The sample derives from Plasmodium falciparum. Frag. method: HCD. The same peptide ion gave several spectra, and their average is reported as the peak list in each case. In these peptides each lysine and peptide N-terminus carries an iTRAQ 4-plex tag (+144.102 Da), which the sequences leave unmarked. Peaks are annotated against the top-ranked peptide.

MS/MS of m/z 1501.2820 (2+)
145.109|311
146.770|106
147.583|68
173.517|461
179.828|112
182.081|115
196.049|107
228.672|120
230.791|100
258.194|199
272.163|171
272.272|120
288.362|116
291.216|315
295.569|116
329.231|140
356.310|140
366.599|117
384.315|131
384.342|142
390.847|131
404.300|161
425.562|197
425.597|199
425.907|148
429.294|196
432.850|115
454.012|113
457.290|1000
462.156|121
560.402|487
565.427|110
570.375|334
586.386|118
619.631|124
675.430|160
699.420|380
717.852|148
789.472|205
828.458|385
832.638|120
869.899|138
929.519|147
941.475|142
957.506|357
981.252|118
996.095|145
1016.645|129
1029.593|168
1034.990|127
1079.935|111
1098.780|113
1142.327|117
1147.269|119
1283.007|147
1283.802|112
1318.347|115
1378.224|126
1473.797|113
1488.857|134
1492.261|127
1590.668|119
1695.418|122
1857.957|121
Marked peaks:
291.216	y1 +K
404.300	y2 +L
560.402	y3 +R
675.430	y4 +D
789.472	y5 +N
258.194	b1 +I
329.231	b2 +A
457.290	b3 +Q
570.375	b4 +L
699.420	b5 +E
828.458	b6 +E
957.506	b7 +E
429.294	a3
929.519	a7
145.109	intact tag
Candidates:
  IAQLEEELEEEQGNTELINDRLK - 99%
Modified residues: only the fixed ones; Bond coverage: 12 of 22; Order not fixed by the main ion series: L8-I18